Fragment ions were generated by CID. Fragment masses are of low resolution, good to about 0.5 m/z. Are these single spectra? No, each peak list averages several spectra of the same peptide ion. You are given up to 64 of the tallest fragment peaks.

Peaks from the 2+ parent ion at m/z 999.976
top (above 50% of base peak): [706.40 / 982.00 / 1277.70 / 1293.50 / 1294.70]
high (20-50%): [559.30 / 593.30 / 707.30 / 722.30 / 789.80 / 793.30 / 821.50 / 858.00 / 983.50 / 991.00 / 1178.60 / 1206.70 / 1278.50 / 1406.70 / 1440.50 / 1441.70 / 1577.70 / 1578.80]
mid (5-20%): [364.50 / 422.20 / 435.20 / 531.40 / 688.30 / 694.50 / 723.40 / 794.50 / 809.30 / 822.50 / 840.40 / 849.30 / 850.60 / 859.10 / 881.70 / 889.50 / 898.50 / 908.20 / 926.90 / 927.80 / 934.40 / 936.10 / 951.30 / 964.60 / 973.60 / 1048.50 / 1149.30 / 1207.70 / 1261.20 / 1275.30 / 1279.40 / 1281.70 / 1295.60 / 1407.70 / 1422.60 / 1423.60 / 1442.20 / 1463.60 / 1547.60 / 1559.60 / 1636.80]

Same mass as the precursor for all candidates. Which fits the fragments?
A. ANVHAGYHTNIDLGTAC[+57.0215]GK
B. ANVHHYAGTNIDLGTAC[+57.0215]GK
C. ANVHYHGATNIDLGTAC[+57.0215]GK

(B)
Matched b and y ions: 21 for A, 27 for B and 23 for C.

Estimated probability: 99%
Explained peaks:
422.20 → b4
435.20 → y4
531.40 → a5
559.30 → b5
593.30 → y6
688.30 → y7-H2O
694.50 → a6
706.40 → y7
707.30 → y7 M+1
722.30 → b6
723.40 → b6 M+1
793.30 → b7
821.50 → y8
850.60 → b8
858.00 → y16^2
898.50 → b17^2 or y17-H2O^2
934.40 → y9 or b9-NH3
951.30 → b9
964.60 → y18^2
991.00 → p-H2O^2
1048.50 → y10
1178.60 → b11
1206.70 → y12
1207.70 → y12 M+1
1277.70 → y13
1278.50 → y13 M+1
1293.50 → b12
1294.70 → b12 M+1
1406.70 → b13
1407.70 → b13 M+1
1422.60 → y14-H2O
1423.60 → y14-H2O M+1
1440.50 → y14
1441.70 → y14 M+1
1463.60 → b14
1547.60 → b15-NH3
1577.70 → y15
1578.80 → y15 M+1